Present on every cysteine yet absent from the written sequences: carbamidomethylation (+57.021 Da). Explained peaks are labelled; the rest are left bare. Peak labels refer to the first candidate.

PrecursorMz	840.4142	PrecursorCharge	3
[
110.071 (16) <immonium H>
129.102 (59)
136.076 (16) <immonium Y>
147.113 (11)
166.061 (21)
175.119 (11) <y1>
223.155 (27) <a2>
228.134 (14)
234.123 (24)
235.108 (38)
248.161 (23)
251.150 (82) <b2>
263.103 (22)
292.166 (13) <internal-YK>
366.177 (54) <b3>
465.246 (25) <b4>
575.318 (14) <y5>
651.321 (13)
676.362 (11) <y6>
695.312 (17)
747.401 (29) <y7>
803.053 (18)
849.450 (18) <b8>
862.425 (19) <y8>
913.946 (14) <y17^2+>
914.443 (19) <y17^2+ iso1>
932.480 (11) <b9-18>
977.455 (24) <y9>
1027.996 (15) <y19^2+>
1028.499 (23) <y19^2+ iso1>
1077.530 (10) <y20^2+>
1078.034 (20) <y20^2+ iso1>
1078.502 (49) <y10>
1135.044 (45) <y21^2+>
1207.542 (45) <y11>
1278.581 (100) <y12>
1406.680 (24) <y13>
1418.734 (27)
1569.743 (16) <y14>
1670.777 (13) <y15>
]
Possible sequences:
#1 LHDVVEGVTYKAETDDATGLTER [high]
PTMs: none
Chemical formula: C107H171N29O41
Calculated monoisotopic mass: 2518.2187 Da
Mass error: +0.8 ppm
Explained intensity: 73%
Bond coverage: 16 of 22
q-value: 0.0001
Organism: Prevotella intermedia
Precursor neutral mass: 2518.221 Da

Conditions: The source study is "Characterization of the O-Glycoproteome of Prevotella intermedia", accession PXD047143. The material is from Prevotella intermedia ATCC 25611 = DSM 20706. Conditions of this sample: strain: ATCC 25611. Digestion enzyme: trypsin. Instrument used: Orbitrap Fusion Lumos.